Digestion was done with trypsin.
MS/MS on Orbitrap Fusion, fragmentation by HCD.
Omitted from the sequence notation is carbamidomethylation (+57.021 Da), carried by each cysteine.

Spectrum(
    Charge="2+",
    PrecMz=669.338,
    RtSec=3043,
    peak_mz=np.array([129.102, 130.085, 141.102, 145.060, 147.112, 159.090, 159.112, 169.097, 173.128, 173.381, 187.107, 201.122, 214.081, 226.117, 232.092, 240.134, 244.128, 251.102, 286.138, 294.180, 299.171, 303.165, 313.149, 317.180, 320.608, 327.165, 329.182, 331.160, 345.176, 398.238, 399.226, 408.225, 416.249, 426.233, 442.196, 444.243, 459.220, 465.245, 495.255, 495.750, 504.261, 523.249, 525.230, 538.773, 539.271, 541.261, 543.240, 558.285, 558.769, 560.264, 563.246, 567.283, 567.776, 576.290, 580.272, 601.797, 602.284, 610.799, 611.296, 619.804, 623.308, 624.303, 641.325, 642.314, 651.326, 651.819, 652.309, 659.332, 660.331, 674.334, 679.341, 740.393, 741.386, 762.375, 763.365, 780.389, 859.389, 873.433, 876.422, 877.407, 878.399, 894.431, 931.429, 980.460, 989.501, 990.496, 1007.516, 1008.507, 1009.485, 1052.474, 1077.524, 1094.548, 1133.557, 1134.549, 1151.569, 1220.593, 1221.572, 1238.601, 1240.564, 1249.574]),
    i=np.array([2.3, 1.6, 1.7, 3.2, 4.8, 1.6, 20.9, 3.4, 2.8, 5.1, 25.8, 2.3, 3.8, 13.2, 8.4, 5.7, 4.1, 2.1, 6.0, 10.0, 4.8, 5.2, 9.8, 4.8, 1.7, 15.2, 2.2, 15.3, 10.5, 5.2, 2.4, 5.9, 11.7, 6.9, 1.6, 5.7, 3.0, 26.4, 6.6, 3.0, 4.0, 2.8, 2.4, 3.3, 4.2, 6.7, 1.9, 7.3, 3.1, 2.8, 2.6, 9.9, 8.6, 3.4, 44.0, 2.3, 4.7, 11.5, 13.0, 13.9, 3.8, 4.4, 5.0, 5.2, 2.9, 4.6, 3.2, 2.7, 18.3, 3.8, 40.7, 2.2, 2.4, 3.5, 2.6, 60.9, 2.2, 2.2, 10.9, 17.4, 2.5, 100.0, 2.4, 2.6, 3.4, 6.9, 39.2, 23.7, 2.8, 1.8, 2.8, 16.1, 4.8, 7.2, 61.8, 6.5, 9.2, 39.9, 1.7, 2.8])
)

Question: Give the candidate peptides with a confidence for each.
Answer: VSGSLNTVDGNFK (confidence 0.99)

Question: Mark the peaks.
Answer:
* 147.11 = y_1
* 294.18 = y_2
* 408.23 = y_3
* 465.25 = y_4
* 580.27 = y_5
* 679.34 = y_6
* 780.39 = y_7
* 894.43 = y_8
* 1007.52 = y_9
* 504.26 = y_9++
* 1094.55 = y_10
* 1151.57 = y_11
* 576.29 = y_11++
* 1238.60 = y_12
* 619.80 = y_12++
* 187.11 = b_2
* 244.13 = b_3
* 331.16 = b_4
* 444.24 = b_5
* 558.29 = b_6
* 659.33 = b_7
* 873.43 = b_9
* 129.10 = y_1-H2O
* 130.09 = y_1-NH3
* 563.25 = y_5-NH3
* 762.38 = y_7-H2O
* 763.37 = y_7-NH3
* 876.42 = y_8-H2O
* 877.41 = y_8-NH3
* 989.50 = y_9-H2O
* 990.50 = y_9-NH3
* 495.26 = y_9-H2O++
* 495.75 = y_9-NH3++
* 1077.52 = y_10-NH3
* 538.77 = y_10-H2O++
* 1133.56 = y_11-H2O
* 1134.55 = y_11-NH3
* 567.28 = y_11-H2O++
* 567.78 = y_11-NH3++
* 1220.59 = y_12-H2O
* 1221.57 = y_12-NH3
* 610.80 = y_12-H2O++
* 611.30 = y_12-NH3++
* 169.10 = b_2-H2O
* 226.12 = b_3-H2O
* 313.15 = b_4-H2O
* 426.23 = b_5-H2O
* 541.26 = b_6-NH3
* 641.33 = b_7-H2O
* 642.31 = b_7-NH3
* 740.39 = b_8-H2O
* 159.11 = a_2
* 303.17 = a_4
* 416.25 = a_5
* 660.33 = p-H2O++
* 145.06 = internal SG
* 173.13 = internal SL-CO
* 201.12 = internal SL
* 214.08 = internal SGS-H2O
* 232.09 = internal SGS
* 329.18 = internal LNT
* 345.18 = internal SGSL
* 539.27 = y_10-H2O++ 13C

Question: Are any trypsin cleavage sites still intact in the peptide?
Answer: There are none.

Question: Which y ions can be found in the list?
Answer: y1, y2, y3, y4, y5, y6, y7, y8, y9, y10, y11 and y12.